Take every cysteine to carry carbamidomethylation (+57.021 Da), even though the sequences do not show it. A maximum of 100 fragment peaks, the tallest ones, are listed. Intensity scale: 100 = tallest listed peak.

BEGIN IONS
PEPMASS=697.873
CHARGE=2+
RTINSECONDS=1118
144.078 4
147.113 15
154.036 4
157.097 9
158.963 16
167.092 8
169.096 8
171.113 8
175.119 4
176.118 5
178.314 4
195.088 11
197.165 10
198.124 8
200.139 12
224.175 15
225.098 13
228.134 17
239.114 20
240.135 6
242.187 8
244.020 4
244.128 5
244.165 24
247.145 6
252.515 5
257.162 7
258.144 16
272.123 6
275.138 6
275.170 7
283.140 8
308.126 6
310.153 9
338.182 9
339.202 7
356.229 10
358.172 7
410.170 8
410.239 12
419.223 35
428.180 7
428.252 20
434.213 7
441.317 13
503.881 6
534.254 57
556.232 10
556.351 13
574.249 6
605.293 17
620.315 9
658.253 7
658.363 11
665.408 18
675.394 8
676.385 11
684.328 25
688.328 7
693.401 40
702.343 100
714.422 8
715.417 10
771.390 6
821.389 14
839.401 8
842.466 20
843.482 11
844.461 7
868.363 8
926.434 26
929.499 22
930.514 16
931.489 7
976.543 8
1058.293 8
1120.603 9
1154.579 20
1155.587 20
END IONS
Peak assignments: y1 +K (147.113); y2 +Q (275.170); y4 +GS (419.223); y5 +N(+0.98) (534.254); y6 +A (605.293); y7 +P (702.343); y8 +H (839.401); y9 +S (926.434); b2 +KL (242.187); b3 +N (356.229); b5 +IS (556.351); b6 +H (693.401); y2-H2O (257.162); y2-NH3 (258.144); y7-H2O (684.328); y8-H2O (821.389); b2-H2O (224.175); b3-NH3 (339.202); b6-H2O (675.394); b6-NH3 (676.385); b8-H2O (843.482); b8-NH3 (844.461); a6 (665.408); int. PA (169.096); int. LN-CO (200.139); int. SH (225.098); int. LN (228.134); int. ISH (338.182); int. PAN(+0.98)GS (428.180); int. LNIS (428.252); int. PAN(+0.98)GSQ (556.232)
Peptide: KLNISHPAN(+0.98)GSQK
Estimated confidence: 98%
Next best: none in contention
Formula: C59H99N19O20
Calculated mass: 1393.7314 Da
Share of listed intensity explained: 56%
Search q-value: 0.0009
Protein's organism: Madurella mycetomatis
Observed mass: 1393.731 Da
Stretches of unproven order: K1-L2, G10-S11

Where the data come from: Species of origin: Madurella mycetomatis. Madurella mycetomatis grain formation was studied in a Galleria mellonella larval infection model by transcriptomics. Digest: trypsin. MS instrument: Q Exactive | fragmentation: HCD.